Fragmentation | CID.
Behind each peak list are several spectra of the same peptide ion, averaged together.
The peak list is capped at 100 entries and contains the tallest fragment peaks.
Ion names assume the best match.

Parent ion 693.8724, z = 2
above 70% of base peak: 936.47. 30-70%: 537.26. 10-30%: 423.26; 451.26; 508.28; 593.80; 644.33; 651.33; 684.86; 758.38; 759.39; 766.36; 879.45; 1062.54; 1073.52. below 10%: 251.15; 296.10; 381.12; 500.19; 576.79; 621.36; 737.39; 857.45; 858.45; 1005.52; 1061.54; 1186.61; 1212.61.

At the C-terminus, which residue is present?
Arginine (R).

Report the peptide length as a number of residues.
Residues: 12.

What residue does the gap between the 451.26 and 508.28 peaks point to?
The two peaks differ by 57.02; this matches glycine (G), residue mass 57.02.

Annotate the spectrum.
y5	651.33
y6 +D	766.36
y7 +I	879.45
y9 +HG	1073.52
y9 2+	537.26
y10 +L	1186.61
y10 2+	593.80
y11 2+ +T	644.33
b4	451.26
b5 +G	508.28
b6 +I	621.36
b9 +DAE	936.47
b11 +IY	1212.61
a4	423.26
prec-H2O 2+	684.86
internal-LH	251.15

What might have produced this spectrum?
VTLHGIDAEIYR
Posterior probability: 99%
Not ruled out: n/a